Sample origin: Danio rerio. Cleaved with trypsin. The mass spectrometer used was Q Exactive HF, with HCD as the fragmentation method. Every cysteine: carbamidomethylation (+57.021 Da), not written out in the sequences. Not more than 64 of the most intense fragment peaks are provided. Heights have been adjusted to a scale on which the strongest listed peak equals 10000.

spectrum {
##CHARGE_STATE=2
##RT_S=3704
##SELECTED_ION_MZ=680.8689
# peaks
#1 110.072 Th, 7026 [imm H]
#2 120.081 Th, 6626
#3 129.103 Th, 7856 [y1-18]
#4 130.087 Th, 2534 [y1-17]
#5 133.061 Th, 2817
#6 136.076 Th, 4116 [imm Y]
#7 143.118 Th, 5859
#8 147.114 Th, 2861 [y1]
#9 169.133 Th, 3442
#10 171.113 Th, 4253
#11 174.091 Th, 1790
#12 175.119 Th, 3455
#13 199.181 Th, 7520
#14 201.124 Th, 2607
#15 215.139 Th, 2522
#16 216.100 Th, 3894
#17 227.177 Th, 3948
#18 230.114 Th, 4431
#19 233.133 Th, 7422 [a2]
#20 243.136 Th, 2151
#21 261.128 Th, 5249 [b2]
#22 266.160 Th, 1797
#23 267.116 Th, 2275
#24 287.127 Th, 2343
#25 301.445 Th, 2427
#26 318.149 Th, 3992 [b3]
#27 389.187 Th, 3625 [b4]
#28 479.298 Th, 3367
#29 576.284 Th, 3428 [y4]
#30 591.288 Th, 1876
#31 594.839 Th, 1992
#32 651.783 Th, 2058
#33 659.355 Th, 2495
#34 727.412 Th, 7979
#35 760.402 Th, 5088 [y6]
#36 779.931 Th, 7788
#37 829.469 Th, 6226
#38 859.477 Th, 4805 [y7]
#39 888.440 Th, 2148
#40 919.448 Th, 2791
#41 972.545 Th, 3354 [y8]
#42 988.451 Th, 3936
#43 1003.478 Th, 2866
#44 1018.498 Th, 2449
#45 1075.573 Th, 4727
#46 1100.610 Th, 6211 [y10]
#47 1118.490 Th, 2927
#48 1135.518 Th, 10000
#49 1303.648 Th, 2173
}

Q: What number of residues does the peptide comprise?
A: Number of residues: 12.

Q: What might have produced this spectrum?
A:
1. M(+15.99)LGALVALYEHK, probability 0.99